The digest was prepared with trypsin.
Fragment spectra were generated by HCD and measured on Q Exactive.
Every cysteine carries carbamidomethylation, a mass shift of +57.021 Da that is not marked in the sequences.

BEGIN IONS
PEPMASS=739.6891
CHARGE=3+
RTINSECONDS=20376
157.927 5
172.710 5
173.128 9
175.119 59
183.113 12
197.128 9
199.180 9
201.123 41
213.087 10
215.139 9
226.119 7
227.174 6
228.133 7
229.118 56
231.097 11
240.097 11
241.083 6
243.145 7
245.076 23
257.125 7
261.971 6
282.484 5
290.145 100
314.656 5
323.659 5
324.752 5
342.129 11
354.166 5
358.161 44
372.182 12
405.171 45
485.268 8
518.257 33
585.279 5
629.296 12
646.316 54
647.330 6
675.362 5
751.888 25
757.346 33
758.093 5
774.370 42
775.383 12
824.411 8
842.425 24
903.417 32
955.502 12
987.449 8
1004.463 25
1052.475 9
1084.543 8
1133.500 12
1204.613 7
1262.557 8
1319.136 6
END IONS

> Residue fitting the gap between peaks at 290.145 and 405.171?
Measured gap 115.026 versus residue mass 115.027: a match to aspartate (D).

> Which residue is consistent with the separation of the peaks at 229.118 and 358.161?
Gap of 129.043 observed, consistent with residue mass 129.043 for glutamate (E).

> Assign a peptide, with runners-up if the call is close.
- IDELNKEIEETEQQLDDR, confident, 99%

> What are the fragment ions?
175.119 (y1+) | 290.145 (y2+) | 405.171 (y3+) | 518.257 (y4+) | 646.316 (y5+) | 323.659 (y5++) | 774.370 (y6+) | 903.417 (y7+) | 1004.463 (y8+) | 1133.500 (y9+) | 1262.557 (y10+) | 1052.475 (y17++) | 229.118 (b2+) | 358.161 (b3+) | 585.279 (b5+) | 842.425 (b7+) | 955.502 (b8+) | 1084.543 (b9+) | 629.296 (y5-NH3+) | 314.656 (y5-H2O++) | 757.346 (y6-NH3+) | 987.449 (y8-NH3+) | 824.411 (b7-H2O+) | 201.123 (a2+) | 213.087 (int. ET-H2O) | 228.133 (int. LN) | 231.097 (int. ET) | 243.145 (int. NK) | 245.076 (int. DE) | 257.125 (int. QQ) | 485.268 (int. ELNK)

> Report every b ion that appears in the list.
b2, b3, b5, b7, b8 and b9.

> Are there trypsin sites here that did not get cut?
Yes: after K6 (1 in all).

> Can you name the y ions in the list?
y1, y2, y3, y4, y5, y6, y7, y8, y9, y10 and y17.

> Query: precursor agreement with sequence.
Computed m/z 739.6888, giving +0.5 ppm error.